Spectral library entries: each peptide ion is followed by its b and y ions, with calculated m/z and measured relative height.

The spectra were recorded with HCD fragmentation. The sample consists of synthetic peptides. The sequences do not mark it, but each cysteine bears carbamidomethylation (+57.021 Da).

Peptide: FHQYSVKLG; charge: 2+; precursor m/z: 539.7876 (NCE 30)
{"mz": 189.123, "i": 0.290} [y2];
{"mz": 285.135, "i": 1.000} [b2];
{"mz": 317.218, "i": 0.210} [y3];
{"mz": 413.193, "i": 0.310} [b3];
{"mz": 416.287, "i": 0.030} [y4];
{"mz": 445.730, "i": 0.030} [b7++];
{"mz": 466.253, "i": 0.380} [y8++];
{"mz": 502.272, "i": 0.360} [b8++];
{"mz": 503.319, "i": 0.060} [y5];
{"mz": 576.257, "i": 0.120} [b4];
{"mz": 663.289, "i": 0.100} [b5];
{"mz": 666.382, "i": 0.140} [y6];
{"mz": 762.357, "i": 0.300} [b6];
{"mz": 794.441, "i": 0.280} [y7];
{"mz": 890.452, "i": 0.100} [b7];
{"mz": 931.500, "i": 0.020} [y8]

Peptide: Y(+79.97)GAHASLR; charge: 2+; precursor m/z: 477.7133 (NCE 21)
{"mz": 175.119, "i": 0.400} [y1];
{"mz": 288.203, "i": 0.060} [y2];
{"mz": 292.169, "i": 0.910} [y5++];
{"mz": 301.058, "i": 0.160} [b2];
{"mz": 327.688, "i": 0.280} [y6++];
{"mz": 356.198, "i": 0.230} [y7++];
{"mz": 372.096, "i": 0.040} [b3];
{"mz": 375.235, "i": 0.590} [y3];
{"mz": 446.272, "i": 1.000} [y4];
{"mz": 509.154, "i": 0.850} [b4];
{"mz": 580.192, "i": 0.400} [b5];
{"mz": 583.331, "i": 0.340} [y5];
{"mz": 667.224, "i": 0.050} [b6];
{"mz": 780.308, "i": 0.150} [b7]

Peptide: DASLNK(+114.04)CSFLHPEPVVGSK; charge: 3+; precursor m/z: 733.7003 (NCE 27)
{"mz": 147.113, "i": 0.160} [y1];
{"mz": 187.071, "i": 0.340} [b2];
{"mz": 234.145, "i": 0.060} [y2];
{"mz": 274.103, "i": 0.470} [b3];
{"mz": 291.166, "i": 0.180} [y3];
{"mz": 387.187, "i": 0.060} [b4];
{"mz": 390.235, "i": 0.110} [y4];
{"mz": 406.729, "i": 0.100} [y8++];
{"mz": 475.259, "i": 0.180} [y9++];
{"mz": 501.230, "i": 0.040} [b5];
{"mz": 531.801, "i": 0.030} [y10++];
{"mz": 586.356, "i": 0.250} [y6];
{"mz": 648.851, "i": 0.120} [y12++];
{"mz": 694.325, "i": 0.120} [b11++];
{"mz": 728.866, "i": 0.460} [y13++];
{"mz": 743.368, "i": 0.100} [b6];
{"mz": 812.451, "i": 1.000} [y8];
{"mz": 849.935, "i": 0.430} [y14++];
{"mz": 905.433, "i": 0.050} [b15++];
{"mz": 906.957, "i": 0.760} [y15++];
{"mz": 949.510, "i": 0.210} [y9];
{"mz": 954.967, "i": 0.050} [b16++];
{"mz": 963.499, "i": 0.210} [y16++];
{"mz": 1007.015, "i": 0.170} [y17++];
{"mz": 1062.594, "i": 0.050} [y10]

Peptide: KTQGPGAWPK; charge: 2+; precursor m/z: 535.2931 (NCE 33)
{"mz": 147.113, "i": 0.190} [y1];
{"mz": 230.150, "i": 0.060} [b2];
{"mz": 244.166, "i": 1.000} [y2];
{"mz": 285.156, "i": 0.020} [b6++];
{"mz": 328.182, "i": 0.020} [y6++];
{"mz": 358.208, "i": 0.030} [b3];
{"mz": 415.230, "i": 0.020} [b4];
{"mz": 430.245, "i": 0.170} [y3];
{"mz": 462.240, "i": 0.020} [b9++];
{"mz": 471.246, "i": 0.020} [y9++];
{"mz": 501.282, "i": 0.020} [y4];
{"mz": 558.303, "i": 0.030} [y5];
{"mz": 640.341, "i": 0.180} [b7];
{"mz": 655.356, "i": 0.160} [y6];
{"mz": 712.378, "i": 0.340} [y7];
{"mz": 826.421, "i": 0.310} [b8];
{"mz": 840.436, "i": 0.170} [y8];
{"mz": 923.473, "i": 0.050} [b9];
{"mz": 941.484, "i": 0.380} [y9]

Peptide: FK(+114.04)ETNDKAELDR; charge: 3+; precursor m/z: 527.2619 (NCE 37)
{"mz": 175.119, "i": 0.360} [y1];
{"mz": 290.146, "i": 0.070} [y2];
{"mz": 366.206, "i": 0.070} [y6++];
{"mz": 390.214, "i": 0.070} [b2];
{"mz": 403.230, "i": 0.250} [y3];
{"mz": 423.719, "i": 0.030} [y7++];
{"mz": 480.741, "i": 0.060} [y8++];
{"mz": 519.256, "i": 0.060} [b3];
{"mz": 531.265, "i": 0.140} [y9++];
{"mz": 532.273, "i": 0.480} [y4];
{"mz": 595.786, "i": 0.230} [y10++];
{"mz": 603.310, "i": 1.000} [y5];
{"mz": 620.304, "i": 0.020} [b4];
{"mz": 716.855, "i": 0.070} [y11++];
{"mz": 731.405, "i": 0.200} [y6];
{"mz": 846.432, "i": 0.100} [y7];
{"mz": 849.374, "i": 0.020} [b6];
{"mz": 960.474, "i": 0.080} [y8];
{"mz": 1061.522, "i": 0.100} [y9];
{"mz": 1190.565, "i": 0.050} [y10]